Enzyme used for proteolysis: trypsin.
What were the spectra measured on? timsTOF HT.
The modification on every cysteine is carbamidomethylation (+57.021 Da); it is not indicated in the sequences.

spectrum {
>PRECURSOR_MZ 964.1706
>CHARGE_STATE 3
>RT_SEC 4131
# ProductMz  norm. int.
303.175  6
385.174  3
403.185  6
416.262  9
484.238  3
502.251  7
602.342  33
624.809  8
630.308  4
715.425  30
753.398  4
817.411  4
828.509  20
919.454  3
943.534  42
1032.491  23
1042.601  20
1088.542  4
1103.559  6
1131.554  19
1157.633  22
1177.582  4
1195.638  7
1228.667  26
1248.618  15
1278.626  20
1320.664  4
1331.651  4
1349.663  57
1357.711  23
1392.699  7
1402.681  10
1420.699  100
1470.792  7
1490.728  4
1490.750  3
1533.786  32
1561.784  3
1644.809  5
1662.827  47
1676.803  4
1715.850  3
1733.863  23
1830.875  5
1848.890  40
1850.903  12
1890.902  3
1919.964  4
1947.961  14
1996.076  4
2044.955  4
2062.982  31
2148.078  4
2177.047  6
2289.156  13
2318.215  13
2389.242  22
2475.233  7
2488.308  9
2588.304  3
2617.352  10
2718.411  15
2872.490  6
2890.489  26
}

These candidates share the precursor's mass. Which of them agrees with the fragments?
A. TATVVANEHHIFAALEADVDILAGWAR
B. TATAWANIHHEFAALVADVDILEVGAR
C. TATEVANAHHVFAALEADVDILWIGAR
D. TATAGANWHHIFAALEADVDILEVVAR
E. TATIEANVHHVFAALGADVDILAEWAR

Answer: C

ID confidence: confident, 99%
Annotated peaks: y3 at 303.175 | b4-18 at 385.174 | b4 at 403.185 | y4 at 416.262 | b5-18 at 484.238 | b5 at 502.251 | y5 at 602.342 | y6 at 715.425 | y7 at 828.509 | y8 at 943.534 | b10 at 1032.491 | y9 at 1042.601 | b21^2+ at 1088.542 | a11 at 1103.559 | b11 at 1131.554 | y10 at 1157.633 | y11 at 1228.667 | b12 at 1278.626 | b13-18 at 1331.651 | b13 at 1349.663 | y12 at 1357.711 | a14 at 1392.699 | b14-18 at 1402.681 | b14 at 1420.699 | y13 at 1470.792 | b15 at 1533.786 | b16-18 at 1644.809 | b16 at 1662.827 | b17-18 at 1715.850 | b17 at 1733.863 | b18-18 at 1830.875 | b18 at 1848.890 | a19 at 1919.964 | b19 at 1947.961 | y18 at 1996.076 | b20 at 2062.982 | b22 at 2289.156 | y21 at 2318.215 | y22 at 2389.242 | b23 at 2475.233 | y23 at 2488.308 | b24 at 2588.304 | y24 at 2617.352 | y25 at 2718.411 | prec at 2890.489